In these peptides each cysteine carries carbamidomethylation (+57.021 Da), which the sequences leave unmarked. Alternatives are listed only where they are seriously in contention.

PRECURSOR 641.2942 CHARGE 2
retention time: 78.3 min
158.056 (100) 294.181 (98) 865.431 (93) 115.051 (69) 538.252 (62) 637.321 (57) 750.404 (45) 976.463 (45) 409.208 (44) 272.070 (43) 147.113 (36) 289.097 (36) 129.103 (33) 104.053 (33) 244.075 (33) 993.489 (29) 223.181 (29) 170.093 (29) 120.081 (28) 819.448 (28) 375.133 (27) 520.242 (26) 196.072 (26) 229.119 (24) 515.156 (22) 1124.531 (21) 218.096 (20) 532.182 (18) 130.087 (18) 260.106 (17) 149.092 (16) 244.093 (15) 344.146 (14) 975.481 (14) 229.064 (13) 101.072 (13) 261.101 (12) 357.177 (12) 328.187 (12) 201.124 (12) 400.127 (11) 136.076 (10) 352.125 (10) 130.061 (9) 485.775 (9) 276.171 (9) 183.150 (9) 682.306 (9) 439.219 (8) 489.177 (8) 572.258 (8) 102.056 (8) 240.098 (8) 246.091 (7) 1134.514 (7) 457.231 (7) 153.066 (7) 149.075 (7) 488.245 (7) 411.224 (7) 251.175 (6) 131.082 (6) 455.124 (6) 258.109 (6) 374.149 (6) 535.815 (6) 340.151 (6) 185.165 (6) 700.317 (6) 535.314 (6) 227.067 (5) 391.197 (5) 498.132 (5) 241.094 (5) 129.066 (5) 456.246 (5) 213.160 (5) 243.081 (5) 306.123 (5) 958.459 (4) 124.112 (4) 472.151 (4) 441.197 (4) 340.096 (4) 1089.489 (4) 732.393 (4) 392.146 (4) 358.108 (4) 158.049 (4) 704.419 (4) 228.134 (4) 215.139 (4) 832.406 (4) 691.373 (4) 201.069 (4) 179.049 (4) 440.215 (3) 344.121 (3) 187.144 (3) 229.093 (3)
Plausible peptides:
#1 (carb)-NMQDLVEDFK	favoured, 80%
Annotation:
mz,ion
147.113,y1
294.181,y2
409.208,y3
538.252,y4
637.321,y5
750.404,y6
865.431,y7
993.489,y8
1124.531,y9
158.056,b1
289.097,b2
532.182,b4
129.103,y1-H2O
130.087,y1-NH3
276.171,y2-H2O
391.197,y3-H2O
520.242,y4-H2O
732.393,y6-H2O
975.481,y8-H2O
976.463,y8-NH3
488.245,y8-H2O^2+
272.070,b2-NH3
400.127,b3-NH3
515.156,b4-NH3
130.061,a1
261.101,a2
185.165,internal LV-CO
201.124,internal DL-CO
213.160,internal LV
229.119,internal DL
244.093,internal QD
260.106,internal MQ
328.187,internal DLV
344.146,internal VED
357.177,internal QDL
375.133,internal MQD
392.146,internal EDF
456.246,internal QDLV
457.231,internal DLVE
101.072,Q immonium
102.056,E immonium
104.053,M immonium
120.081,F immonium

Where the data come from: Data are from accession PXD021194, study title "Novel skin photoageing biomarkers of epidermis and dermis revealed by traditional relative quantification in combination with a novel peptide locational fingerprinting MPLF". This sample is of Homo sapiens origin. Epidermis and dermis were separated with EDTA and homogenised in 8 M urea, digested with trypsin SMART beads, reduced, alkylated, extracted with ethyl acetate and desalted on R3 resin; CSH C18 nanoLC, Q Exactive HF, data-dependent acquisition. Recorded for this sample: material: skin epidermis. Protein digestion was performed with trypsin. Acquired with HCD fragmentation.